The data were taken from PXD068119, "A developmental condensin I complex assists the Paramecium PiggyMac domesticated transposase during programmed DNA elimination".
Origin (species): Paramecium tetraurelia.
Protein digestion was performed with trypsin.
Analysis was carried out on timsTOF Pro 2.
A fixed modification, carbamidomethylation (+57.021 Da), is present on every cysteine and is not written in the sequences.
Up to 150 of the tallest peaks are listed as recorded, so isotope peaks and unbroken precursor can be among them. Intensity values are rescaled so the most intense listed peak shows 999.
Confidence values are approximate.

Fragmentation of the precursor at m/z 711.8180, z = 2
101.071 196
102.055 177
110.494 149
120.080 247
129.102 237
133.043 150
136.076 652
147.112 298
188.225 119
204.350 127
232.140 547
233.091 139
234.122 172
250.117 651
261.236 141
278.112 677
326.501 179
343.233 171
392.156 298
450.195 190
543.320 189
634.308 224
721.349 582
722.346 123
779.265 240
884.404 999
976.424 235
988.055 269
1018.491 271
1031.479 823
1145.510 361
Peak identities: 232.14 (y2), 634.31 (y6), 721.35 (y7), 884.40 (y8), 1031.48 (y9), 1145.51 (y10), 278.11 (b2), 392.16 (b3), 250.12 (a2), 120.08 (imm F), 136.08 (imm Y), 722.35 (y7 13C)
Plausible peptides:
  NYNFYSISSDGR, 99%
PTMs: none
Formula: C62H87N17O22
Theoretical neutral mass: 1421.6212 Da
Error: +0.2 ppm
Share of listed intensity explained: 63%
Bond coverage: 6 of 11
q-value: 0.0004
Observed mass: 1421.621 Da
Order not shown by the fragments: N1-Y2, I7-D10, G11-R12